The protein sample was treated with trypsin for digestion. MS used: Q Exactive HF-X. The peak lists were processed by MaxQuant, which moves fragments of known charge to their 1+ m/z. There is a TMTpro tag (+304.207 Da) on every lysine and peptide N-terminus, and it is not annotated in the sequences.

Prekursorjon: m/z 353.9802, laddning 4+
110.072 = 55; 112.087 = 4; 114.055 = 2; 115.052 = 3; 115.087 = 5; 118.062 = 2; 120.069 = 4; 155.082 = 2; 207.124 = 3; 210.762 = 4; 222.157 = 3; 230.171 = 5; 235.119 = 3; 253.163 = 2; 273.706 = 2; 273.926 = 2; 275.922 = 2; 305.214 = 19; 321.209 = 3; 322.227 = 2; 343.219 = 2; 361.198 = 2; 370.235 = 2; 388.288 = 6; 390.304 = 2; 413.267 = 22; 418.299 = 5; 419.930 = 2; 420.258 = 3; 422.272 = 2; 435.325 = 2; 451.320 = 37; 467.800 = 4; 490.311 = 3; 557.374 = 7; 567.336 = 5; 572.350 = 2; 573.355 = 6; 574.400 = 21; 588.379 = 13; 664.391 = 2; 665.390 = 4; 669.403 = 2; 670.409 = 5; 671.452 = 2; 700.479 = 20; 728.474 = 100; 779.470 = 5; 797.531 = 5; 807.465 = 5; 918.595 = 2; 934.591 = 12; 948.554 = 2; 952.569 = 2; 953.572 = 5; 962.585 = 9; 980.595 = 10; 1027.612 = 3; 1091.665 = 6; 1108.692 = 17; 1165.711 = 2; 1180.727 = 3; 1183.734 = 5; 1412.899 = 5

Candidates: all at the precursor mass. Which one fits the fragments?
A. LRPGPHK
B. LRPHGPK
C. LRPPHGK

Option: A; peptide: LRPGPHK. b and y ions that find a matching peak: 10 for A, 6 for B and 6 for C.

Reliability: high
Peaks accounted for:
ion	m/z
y1	451.320
y2	588.379
y3^2+	343.219
y5^2+	420.258
b1	418.299
b2	574.400
b3	671.452
b4	728.474
b5^2+	413.267
b6	962.585
b2-NH3	557.374
a1	390.304
a4	700.479
a6	934.591
prec	1412.899
internal-PG	155.082
internal-PH-CO	207.124
internal-PH	235.119
H immonium	110.072
R-NH3 immonium	112.087
intact tag	305.214